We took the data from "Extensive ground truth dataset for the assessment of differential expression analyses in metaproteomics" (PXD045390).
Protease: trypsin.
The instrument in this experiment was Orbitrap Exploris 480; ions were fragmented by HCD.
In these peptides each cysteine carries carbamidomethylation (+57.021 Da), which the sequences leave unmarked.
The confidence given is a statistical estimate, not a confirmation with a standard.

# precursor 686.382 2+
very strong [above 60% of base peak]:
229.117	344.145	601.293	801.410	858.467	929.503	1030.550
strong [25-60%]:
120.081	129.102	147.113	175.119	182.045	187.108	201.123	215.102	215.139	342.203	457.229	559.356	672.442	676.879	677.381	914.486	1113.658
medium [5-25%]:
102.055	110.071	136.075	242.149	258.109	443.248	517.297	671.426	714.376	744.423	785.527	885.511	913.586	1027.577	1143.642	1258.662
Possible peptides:
* LDLTANNLADALK | 0.45
* IDLTANNLADALK | 0.45
Measured neutral mass: 1370.749 Da
Labelled peaks (top candidate):
- y1-H2O, 129.10
- y1, 147.11
- a2, 201.12
- b2, 229.12
- internal-ADA, 258.11
- b3, 342.20
- b4, 443.25
- y5, 517.30
- y7, 744.42
- y8, 858.47
- y9, 929.50
- y10, 1030.55
- y11, 1143.64
- y12, 1258.66